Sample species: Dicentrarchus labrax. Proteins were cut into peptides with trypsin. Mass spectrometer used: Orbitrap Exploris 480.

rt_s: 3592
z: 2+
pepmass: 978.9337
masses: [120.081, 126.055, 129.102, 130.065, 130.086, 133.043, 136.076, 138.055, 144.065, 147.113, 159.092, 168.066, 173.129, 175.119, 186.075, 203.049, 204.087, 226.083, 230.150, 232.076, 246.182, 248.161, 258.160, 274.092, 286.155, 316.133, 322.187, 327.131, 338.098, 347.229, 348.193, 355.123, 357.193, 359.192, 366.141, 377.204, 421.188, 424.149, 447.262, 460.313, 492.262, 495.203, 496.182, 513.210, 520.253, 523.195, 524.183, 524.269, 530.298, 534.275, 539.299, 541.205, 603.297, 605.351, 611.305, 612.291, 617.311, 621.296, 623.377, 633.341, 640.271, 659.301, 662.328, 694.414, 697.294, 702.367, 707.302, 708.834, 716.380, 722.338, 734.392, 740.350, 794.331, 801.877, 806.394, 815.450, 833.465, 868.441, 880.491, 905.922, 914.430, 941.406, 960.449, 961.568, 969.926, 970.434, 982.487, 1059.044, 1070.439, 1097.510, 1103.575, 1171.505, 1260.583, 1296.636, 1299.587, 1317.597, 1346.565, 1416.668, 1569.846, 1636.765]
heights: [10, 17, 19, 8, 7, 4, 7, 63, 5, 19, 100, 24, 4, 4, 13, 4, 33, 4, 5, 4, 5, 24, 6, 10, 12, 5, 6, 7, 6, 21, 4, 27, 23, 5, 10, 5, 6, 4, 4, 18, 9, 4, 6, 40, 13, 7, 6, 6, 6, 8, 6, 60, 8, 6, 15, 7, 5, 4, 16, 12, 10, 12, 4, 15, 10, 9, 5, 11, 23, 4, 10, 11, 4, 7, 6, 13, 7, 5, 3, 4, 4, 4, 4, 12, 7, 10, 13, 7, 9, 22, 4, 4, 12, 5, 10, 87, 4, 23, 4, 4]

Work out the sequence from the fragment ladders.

The precursor appears at m/z 978.9337 with charge 2+; its neutral mass is 1955.853 Da.

y ions in order from the C-terminus, measured from water plus a proton (19.018):
y1 147.113: +128.095 = K
y2 248.161: +101.048 = T
y3 377.204: +129.043 = E
y4 524.269: +147.065 = F
y5 611.305: +87.036 = S
y6 740.350: +129.045 = E
y7 868.441: +128.091 = K
y8 982.487: +114.046 = N
y9 1097.510: +115.023 = D
y10 1260.583: +163.073 = Y
y11 1317.597: +57.014 = G
y12 1416.668: +99.071 = V
From the final y ion to the whole peptide (MH+): 540.19 = unidentified residues

b series from the N-terminal end, starting value H+ (1.007):
b ion 226.083: +225.076 = unidentified residues
b ion 355.123: +129.040 = E
b ion 541.205: +186.082 = W
b ion 640.271: +99.066 = V
b ion 697.294: +57.023 = G
b ion 1346.565: +649.271 = unidentified residues

Result: [225.076]EWVGYDNKESFETK, incomplete where a mass is shown.

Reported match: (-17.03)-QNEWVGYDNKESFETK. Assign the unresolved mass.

(-17.03)-QN accounts for the 225.076 gap (calc. 225.075).
The whole peptide comes to 1955.854 Da, against 1955.853 measured.

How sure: 99%
Peak labels: y(1) +K = 147.113; y(2) +T = 248.161; y(3) +E = 377.204; y(4) +F = 524.269; y(5) +S = 611.305; y(6) +E = 740.350; y(7) +K = 868.441; y(8) +N = 982.487; y(9) +D = 1097.510; y(10) +Y = 1260.583; y(11) +G = 1317.597; y(11)^2+ = 659.301; y(12) +V = 1416.668; y(12)^2+ = 708.834; y(13)^2+ +W = 801.877; b(2) +(-17.03)-QN = 226.083; b(3) +E = 355.123; b(4) +W = 541.205; b(5) +V = 640.271; b(6) +G = 697.294; b(11) = 1346.565; y(1)-H2O = 129.102; y(1)-NH3 = 130.086; y(2)-H2O = 230.150; y(3)-H2O = 359.192; y(6)-H2O = 722.338; y(11)-H2O = 1299.587; b(3)-NH3 = 338.098; b(4)-H2O = 523.195; b(4)-NH3 = 524.183; a(3) = 327.131; a(4) = 513.210; parent-H2O^2+ = 969.926; internal WV-CO = 258.160; internal WV = 286.155; F immonium = 120.081; Y immonium = 136.076; W immonium = 159.092; parent-H2O^2+ isotope = 970.434